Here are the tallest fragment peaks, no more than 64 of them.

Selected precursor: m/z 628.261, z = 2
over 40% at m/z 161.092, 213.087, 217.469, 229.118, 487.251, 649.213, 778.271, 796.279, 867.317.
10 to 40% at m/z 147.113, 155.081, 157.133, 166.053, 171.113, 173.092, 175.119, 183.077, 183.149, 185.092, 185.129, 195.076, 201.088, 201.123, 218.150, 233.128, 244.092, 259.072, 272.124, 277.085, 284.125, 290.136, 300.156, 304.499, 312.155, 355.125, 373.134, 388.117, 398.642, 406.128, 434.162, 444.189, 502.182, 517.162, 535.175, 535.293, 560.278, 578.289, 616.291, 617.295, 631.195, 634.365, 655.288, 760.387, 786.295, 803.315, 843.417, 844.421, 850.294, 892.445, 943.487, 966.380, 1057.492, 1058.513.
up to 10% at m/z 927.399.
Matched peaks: y2 (161.092) | y3 (290.136) | b2 (277.085) | b3 (406.128) | b4 (535.175) | b5 (649.213) | b6 (796.279) | b7 (867.317) | b8 (966.380) | y3-H2O (272.124) | b2-CH4SO (213.087) | b2-H2O (259.072) | b3-H2O (388.117) | b4-H2O (517.162) | b5-H2O (631.195) | b6-H2O (778.271) | b7-CH4SO (803.315) | b7-NH3 (850.294) | internal-AVE (300.156) | internal-EEN-H2O (355.125) | internal-EEN (373.134)
Potential peptides:
1. EM(ox)EENFAVEAA (near certain)
PTMs: oxidation on M2
Formula: C52H78N12O22S
From protein: Vimentin (VIM, P08670)
Protein positions: 346-356
Precursor neutral mass: 1254.507 Da
Cleavage: one end was not made by the enzyme

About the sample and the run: Organism(s): Homo sapiens. Conditions of this sample: material: cells; extract: streptavidin pull-down of biotinylated proteins. The digest was prepared with trypsin. Recorded on Q Exactive HF. Charge deconvolution was applied to those fragments whose charge was readable.